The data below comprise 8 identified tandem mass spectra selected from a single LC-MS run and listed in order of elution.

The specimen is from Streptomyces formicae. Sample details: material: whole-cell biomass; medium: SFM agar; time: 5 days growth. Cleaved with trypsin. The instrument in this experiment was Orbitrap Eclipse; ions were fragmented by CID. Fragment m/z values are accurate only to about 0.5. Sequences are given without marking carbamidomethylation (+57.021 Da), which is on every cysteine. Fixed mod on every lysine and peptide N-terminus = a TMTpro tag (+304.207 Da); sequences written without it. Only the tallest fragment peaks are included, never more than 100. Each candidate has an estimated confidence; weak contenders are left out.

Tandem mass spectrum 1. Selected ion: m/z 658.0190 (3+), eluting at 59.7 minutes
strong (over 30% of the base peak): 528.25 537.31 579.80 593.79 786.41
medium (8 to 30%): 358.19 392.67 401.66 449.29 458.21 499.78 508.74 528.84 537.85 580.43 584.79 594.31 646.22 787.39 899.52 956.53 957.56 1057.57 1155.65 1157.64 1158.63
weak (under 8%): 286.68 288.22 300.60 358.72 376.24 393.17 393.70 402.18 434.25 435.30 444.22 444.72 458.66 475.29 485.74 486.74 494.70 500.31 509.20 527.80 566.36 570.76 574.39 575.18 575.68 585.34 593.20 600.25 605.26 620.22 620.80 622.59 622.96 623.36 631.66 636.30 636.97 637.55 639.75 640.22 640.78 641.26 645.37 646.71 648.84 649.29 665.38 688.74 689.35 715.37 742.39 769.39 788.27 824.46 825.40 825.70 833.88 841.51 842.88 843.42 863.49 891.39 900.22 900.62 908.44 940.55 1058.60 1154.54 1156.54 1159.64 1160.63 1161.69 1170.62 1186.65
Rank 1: ASHDSLTGLPNSAELR - confident, 99%
Peaks accounted for: {"b4^2+": 358.19, "b1": 376.24, "b5^2+": 401.66, "b6^2+": 458.21, "b7^2+": 508.74, "b8-18^2+": 528.25, "b8^2+": 537.31, "b9-18^2+": 584.79, "b9^2+": 593.79, "b3": 600.25, "b4": 715.37, "y7": 786.41, "y7 isotope": 787.39, "y8 or b15^2+": 899.52, "y9": 956.53, "y9 isotope": 957.56, "y10": 1057.57, "y10 isotope": 1058.60, "y11": 1170.62, "b9": 1186.65}

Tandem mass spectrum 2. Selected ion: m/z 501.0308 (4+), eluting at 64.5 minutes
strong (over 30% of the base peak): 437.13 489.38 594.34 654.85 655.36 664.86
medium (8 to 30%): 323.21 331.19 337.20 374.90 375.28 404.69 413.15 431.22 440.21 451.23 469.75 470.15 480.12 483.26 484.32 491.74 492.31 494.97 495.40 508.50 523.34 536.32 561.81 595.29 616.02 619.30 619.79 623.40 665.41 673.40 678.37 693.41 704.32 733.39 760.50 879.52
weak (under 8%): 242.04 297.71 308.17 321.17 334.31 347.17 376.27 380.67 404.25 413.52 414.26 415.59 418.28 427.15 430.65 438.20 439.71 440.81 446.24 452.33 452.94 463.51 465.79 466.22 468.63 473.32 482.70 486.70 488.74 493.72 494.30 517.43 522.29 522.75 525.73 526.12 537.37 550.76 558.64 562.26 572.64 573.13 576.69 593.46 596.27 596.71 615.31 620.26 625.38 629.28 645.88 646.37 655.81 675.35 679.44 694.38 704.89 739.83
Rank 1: AFAVADHQIAHVYVR - confident, 99%
Peaks accounted for: {"y5^2+": 337.20, "y3 or y11^3+": 437.13, "b11^3+": 489.38, "a2": 495.40, "b2": 523.34, "y4": 536.32, "y4 isotope": 537.37, "y9^2+": 561.81, "b3": 594.34, "b3 isotope": 595.29, "y10^2+": 619.30, "y11^2+": 654.85, "b10^2+": 664.86, "y5": 673.40, "b4": 693.41, "b4 isotope": 694.38, "y12^2+": 704.32, "b11^2+": 733.39, "b6": 879.52}

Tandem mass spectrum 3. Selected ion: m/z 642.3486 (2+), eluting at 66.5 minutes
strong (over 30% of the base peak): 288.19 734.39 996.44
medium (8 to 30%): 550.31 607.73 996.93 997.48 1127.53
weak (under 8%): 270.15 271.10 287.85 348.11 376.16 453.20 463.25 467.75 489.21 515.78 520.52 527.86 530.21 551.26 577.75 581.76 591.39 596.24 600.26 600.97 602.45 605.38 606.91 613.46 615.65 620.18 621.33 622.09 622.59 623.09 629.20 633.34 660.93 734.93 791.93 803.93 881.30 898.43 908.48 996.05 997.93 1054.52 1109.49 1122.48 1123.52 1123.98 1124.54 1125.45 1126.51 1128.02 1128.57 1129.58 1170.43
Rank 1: ASGVDFDLR - confident, 99%
Peaks accounted for: {"y2-18": 270.15, "y2": 288.19, "b1": 376.16, "y4": 550.31, "y4 isotope": 551.26, "precursor-18^2+": 633.34, "b5": 734.39, "y8": 908.48, "b7": 996.44}

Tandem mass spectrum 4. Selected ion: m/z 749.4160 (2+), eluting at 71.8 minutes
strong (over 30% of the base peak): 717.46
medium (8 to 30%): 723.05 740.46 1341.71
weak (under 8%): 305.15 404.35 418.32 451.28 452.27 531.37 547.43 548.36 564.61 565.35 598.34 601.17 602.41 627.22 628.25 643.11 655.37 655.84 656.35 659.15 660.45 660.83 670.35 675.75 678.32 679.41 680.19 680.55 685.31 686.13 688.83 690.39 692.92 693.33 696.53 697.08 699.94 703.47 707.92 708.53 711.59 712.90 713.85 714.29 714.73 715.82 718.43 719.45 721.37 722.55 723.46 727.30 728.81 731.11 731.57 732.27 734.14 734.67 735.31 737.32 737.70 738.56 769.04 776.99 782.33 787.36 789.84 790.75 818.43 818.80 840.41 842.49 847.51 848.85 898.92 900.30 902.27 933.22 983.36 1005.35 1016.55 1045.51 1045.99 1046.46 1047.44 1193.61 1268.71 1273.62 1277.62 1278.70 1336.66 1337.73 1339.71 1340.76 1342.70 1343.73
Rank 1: LM(+15.99)DYGFK - probable, 90%
Peaks accounted for: {"b1": 418.32, "y1": 451.28, "y1 isotope": 452.27, "b2": 565.35, "y3": 655.37, "b3": 680.19, "precursor-18^2+": 740.46, "y4": 818.43, "b6": 1047.44}

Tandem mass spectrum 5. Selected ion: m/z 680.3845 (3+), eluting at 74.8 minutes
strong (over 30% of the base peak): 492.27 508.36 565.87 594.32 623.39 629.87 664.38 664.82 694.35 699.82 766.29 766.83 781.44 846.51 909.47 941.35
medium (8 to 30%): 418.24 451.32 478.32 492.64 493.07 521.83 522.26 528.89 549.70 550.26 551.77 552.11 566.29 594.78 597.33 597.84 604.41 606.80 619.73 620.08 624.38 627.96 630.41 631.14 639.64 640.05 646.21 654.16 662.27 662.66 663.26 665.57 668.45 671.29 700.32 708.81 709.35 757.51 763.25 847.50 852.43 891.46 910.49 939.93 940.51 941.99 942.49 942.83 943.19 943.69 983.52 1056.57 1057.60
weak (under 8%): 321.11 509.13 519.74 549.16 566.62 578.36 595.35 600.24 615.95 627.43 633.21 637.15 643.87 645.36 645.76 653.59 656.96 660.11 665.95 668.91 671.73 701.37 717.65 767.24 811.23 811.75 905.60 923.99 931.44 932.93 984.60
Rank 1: IVSLEHFGASADGK - confident, 99%
Peaks accounted for: {"b1": 418.24, "y1": 451.32, "b6^2+": 492.27, "y2": 508.36, "y8^2+": 528.89, "b7^2+": 565.87, "b8^2+": 594.32, "y9^2+": 597.33, "b3": 604.41, "y3": 623.39, "y3 isotope": 624.38, "b9^2+": 629.87, "b10-18^2+": 664.38, "y4": 694.35, "b11^2+": 708.81, "b12-18^2+": 757.51, "b12^2+": 766.29, "y5": 781.44, "b5": 846.51, "b5 isotope": 847.50, "y6": 852.43, "y7": 909.47, "y7 isotope": 910.49, "b6": 983.52, "b6 isotope": 984.60, "y8": 1056.57, "y8 isotope": 1057.60}

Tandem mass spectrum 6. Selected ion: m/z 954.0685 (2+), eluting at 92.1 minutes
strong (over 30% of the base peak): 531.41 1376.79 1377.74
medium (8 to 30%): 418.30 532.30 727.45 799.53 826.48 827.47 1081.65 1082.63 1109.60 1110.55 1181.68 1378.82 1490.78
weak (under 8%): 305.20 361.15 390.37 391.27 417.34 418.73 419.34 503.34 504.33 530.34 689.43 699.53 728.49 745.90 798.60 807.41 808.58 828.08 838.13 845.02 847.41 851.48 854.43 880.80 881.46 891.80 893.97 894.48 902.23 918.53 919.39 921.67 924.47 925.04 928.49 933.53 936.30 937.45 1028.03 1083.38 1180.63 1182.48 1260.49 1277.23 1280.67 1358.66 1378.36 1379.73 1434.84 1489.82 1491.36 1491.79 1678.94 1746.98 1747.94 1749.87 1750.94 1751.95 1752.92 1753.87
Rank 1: LIPVAPADVPGVLGER - probable, 90%
Peaks accounted for: {"y3": 361.15, "a1": 390.37, "b1": 418.30, "a2": 503.34, "b2": 531.41, "y7 or b4": 727.45, "b5": 798.60, "y8-18": 808.58, "y8": 826.48, "b8": 1081.65, "y11": 1109.60, "y14": 1376.79, "y15": 1489.82}

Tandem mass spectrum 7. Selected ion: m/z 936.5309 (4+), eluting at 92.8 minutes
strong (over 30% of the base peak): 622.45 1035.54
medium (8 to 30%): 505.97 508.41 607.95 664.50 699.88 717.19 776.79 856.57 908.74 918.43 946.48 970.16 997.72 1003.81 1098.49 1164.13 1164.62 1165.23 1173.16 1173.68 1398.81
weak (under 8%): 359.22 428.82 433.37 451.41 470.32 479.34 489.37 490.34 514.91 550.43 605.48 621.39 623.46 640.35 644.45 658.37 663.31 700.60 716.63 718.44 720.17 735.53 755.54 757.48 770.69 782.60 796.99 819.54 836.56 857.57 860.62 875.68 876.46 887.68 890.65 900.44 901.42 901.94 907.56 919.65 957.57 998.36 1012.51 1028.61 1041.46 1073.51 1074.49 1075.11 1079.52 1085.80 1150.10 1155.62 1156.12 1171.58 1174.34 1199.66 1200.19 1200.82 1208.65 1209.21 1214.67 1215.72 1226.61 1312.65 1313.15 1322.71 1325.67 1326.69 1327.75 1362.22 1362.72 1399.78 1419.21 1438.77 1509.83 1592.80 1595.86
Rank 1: QGPGLVTAADIAPPAGVEVHNPDLVLATLNGK - confident, 99%
Peaks accounted for: {"y1": 451.41, "y2": 508.41, "b10^2+ or y9-18^2+": 607.95, "y3": 622.45, "y3 isotope": 623.46, "b4": 644.45, "b11^2+": 664.50, "b12^2+": 699.88, "y4": 735.53, "b5": 757.48, "y5-17": 819.54, "y5": 836.56, "b6": 856.57, "b6 isotope": 857.57, "y6": 907.56, "b7": 957.57, "b8": 1028.61, "y20-18^2+": 1164.13, "y20^2+": 1173.16, "b10": 1214.67, "b10 isotope": 1215.72, "b11": 1327.75, "b12": 1398.81, "b12 isotope": 1399.78, "b14": 1592.80}

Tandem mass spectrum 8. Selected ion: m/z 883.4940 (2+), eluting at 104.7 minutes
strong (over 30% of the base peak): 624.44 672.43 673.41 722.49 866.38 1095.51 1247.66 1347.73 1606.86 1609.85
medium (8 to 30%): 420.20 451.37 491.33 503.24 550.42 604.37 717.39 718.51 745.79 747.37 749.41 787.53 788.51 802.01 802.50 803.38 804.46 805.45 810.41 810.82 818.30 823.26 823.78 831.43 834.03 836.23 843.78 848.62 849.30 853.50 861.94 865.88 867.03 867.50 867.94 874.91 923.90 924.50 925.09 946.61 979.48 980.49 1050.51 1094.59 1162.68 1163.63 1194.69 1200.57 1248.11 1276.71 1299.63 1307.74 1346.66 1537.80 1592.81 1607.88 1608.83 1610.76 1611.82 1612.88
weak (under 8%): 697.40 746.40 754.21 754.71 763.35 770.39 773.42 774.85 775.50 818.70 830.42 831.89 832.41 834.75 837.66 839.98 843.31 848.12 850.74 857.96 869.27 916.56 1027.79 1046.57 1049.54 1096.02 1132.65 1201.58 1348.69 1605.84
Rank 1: DALLFDDVLWVR - probable, 90%
Peaks accounted for: {"b1": 420.20, "b2": 491.33, "b3": 604.37, "y5": 672.43, "b4": 717.39, "y6-17": 770.39, "y6": 787.53, "b6": 979.48, "y8": 1049.54, "b7": 1094.59, "y9": 1162.68, "y11": 1346.66}